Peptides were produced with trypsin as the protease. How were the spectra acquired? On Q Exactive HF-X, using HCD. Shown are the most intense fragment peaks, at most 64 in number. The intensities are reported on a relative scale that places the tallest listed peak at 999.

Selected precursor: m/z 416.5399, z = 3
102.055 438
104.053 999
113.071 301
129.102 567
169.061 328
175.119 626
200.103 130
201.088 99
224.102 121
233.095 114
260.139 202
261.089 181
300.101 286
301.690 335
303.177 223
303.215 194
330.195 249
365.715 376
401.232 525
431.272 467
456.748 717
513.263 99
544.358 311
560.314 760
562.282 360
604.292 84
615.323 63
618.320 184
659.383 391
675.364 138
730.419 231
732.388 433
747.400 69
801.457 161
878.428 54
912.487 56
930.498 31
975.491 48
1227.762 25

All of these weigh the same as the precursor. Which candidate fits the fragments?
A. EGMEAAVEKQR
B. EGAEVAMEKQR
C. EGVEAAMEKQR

(A)

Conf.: 99%
Annotated peaks: y1 at 175.12, y2 at 303.18, y3 at 431.27, y4 at 560.31, y5 at 659.38, y5(2+) at 330.20, y6 at 730.42, y6(2+) at 365.72, y7 at 801.46, y7(2+) at 401.23, y8 at 930.50, y8-H2O at 912.49, y8-H2O(2+) at 456.75, b2-H2O at 169.06, b3-H2O at 300.10, a1 at 102.06, internal EA at 201.09, internal ME-CO at 233.10, internal ME at 261.09, M immonium at 104.05